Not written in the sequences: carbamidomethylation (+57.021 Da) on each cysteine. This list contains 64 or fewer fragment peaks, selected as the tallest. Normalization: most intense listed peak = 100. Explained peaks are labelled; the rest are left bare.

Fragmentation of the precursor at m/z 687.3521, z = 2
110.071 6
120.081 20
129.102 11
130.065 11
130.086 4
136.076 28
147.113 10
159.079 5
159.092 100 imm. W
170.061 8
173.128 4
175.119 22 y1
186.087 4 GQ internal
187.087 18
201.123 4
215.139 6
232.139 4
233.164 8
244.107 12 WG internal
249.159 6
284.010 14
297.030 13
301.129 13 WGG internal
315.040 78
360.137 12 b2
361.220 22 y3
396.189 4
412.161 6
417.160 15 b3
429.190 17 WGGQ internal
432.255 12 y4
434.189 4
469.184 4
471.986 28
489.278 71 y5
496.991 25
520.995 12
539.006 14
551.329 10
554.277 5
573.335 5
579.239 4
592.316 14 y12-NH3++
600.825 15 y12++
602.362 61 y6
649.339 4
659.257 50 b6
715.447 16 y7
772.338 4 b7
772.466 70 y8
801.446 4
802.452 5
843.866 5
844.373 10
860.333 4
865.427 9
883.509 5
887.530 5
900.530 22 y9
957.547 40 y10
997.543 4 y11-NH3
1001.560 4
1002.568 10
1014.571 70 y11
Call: (+42.01)-MWGGQGLLGASVR (high)
Mods: acetylation on the N-terminus; Calculated mass: 1372.6922 Da; Error: -1.8 ppm; Backbone bonds with an ion: 11 of 12; From protein: Golgi reassembly-stacking protein 1 (GORASP1, Q9BQQ3); Taxon: Homo sapiens; Residues whose order the peaks leave open: S11-V12

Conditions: The biological material was derived from Homo sapiens. Dissociation method: HCD.